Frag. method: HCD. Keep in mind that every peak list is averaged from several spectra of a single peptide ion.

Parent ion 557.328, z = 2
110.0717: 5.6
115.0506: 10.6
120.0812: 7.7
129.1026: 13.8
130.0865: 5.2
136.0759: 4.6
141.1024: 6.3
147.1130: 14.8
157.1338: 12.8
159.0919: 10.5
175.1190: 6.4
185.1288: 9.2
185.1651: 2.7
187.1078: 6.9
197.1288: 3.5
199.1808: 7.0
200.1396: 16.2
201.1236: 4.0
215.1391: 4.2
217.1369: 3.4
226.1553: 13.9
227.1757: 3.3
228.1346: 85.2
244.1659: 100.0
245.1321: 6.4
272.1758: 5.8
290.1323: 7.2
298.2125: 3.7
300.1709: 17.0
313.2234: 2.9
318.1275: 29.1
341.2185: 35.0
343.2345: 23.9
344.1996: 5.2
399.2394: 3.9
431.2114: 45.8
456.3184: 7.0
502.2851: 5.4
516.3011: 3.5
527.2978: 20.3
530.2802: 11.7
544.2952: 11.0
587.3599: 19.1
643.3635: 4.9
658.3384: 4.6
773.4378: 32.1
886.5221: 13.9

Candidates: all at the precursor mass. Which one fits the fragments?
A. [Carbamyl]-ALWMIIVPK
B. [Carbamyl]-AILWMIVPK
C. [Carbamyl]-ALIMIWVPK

Answer B: [Carbamyl]-AILWMIVPK.

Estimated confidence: 99%
Fragment ions: 115.05: b1; 129.10: y1-H2O; 130.09: y1-NH3; 147.11: y1; 159.09: imm W; 197.13: internal VP; 199.18: internal IL-CO; 200.14: a2; 217.14: internal MI-CO; 226.16: y2-H2O; 227.18: internal IL; 228.13: b2; 244.17: y2; 245.13: internal MI; 272.18: internal LW-CO; 290.13: internal WM-CO; 300.17: internal LW; 313.22: a3; 318.13: internal WM; 341.22: b3; 343.23: y3; 344.20: internal MIV; 431.21: internal LWM; 456.32: y4; 527.30: b4; 530.28: internal WMIV; 544.30: internal ILWM; 587.36: y5; 658.34: b5; 773.44: y6; 886.52: y7